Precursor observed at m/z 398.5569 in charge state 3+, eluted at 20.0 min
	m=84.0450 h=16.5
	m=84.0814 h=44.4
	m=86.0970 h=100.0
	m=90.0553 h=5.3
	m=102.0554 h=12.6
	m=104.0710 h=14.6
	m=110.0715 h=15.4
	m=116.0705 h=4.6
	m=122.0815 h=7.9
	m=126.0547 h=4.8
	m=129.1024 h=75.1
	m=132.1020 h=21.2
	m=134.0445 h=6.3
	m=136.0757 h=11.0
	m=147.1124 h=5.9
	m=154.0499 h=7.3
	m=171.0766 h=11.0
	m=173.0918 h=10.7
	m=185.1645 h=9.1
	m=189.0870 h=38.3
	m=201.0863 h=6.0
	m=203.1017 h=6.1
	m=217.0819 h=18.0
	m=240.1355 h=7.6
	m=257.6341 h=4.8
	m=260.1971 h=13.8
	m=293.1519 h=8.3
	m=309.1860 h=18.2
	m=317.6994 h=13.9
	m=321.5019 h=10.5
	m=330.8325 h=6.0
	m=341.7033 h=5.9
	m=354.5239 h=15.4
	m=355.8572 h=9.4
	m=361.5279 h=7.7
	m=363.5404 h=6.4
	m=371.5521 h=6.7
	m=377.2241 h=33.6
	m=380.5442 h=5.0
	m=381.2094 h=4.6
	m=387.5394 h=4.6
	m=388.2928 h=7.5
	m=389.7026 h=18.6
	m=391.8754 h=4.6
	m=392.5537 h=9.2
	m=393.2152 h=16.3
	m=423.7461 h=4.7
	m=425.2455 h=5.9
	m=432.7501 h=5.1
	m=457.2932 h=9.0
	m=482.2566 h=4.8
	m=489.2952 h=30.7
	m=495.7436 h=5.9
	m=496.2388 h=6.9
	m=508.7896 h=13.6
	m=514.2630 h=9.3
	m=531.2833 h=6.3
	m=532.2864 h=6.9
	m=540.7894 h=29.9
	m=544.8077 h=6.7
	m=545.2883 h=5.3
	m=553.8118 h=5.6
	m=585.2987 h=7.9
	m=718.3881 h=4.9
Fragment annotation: 132.1020 -> y1, 260.1971 -> y2, 388.2928 -> y3, 425.2455 -> y7(2+), 489.2952 -> y8(2+), 553.8118 -> y9(2+), 217.0819 -> b2, 173.0918 -> b3(2+), 457.2932 -> y8-CH4SO(2+), 544.8077 -> y9-H2O(2+), 189.0870 -> a2, 377.2241 -> prec-CH4SO(3+), 392.5537 -> prec-H2O(3+), 84.0450 -> immonium E-H2O, 84.0814 -> immonium K-NH3, 86.0970 -> immonium L/I, 102.0554 -> immonium E
Leading candidate: SEKNM[+15.9949]SIKKL (moderate) / SEKNM[+15.9949]ISKLK (very low)
More than one sequence is compatible with the scan.
Neutral mass: 1192.649 Da

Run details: The specimen is from Homo sapiens. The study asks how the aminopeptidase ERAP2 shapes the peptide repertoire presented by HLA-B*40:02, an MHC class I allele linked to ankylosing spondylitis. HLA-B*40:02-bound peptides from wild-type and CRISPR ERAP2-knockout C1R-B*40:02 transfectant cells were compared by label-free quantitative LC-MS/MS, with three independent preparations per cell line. Recorded for this sample: strain: HMy2.C1R transfected with HLA-B*40:02; material: B lymphoblastoid cells; extract: HLA class I-bound peptides (W6/32 immunoaffinity, acid elution). No protease digestion was performed before the peptides were measured. The spectra come from Q Exactive, and fragmentation was by HCD.